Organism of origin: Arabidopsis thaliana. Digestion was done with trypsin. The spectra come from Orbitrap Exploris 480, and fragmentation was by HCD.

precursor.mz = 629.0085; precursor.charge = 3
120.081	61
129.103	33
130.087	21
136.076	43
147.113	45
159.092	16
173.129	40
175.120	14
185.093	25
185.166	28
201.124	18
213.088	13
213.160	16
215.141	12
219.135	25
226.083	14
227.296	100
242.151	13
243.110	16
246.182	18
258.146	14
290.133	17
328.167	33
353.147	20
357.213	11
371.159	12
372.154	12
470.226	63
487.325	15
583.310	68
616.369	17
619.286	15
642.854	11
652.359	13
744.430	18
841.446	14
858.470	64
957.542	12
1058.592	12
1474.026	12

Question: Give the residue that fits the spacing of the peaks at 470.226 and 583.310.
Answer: Difference 113.084, in line with leucine or isoleucine (L/I) (residue mass 113.084).

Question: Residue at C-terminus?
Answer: K = lysine.

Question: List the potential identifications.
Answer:
1) DPSAVLPFTVNQELQVK	almost certain

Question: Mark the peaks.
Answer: 120.081: immonium F, 129.103: y1-H2O, 130.087: y1-NH3, 147.113: y1, 173.129: int(TV-CO), 185.093: a2, 185.166: int(VL-CO), 201.124: int(TV), 213.088: b2, 213.160: int(VL), 242.151: int(LQ), 243.110: int(NQ), 246.182: y2, 258.146: int(SAV), 353.147: b4-H2O, 357.213: y3-NH3, 371.159: b4, 372.154: int(NQE), 470.226: b5, 487.325: y4, 583.310: b6, 616.369: y5, 642.854: y11-H2O^2, 744.430: y6, 841.446: y7-NH3, 858.470: y7, 957.542: y8, 1058.592: y9

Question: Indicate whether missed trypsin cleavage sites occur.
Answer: No missed cleavages.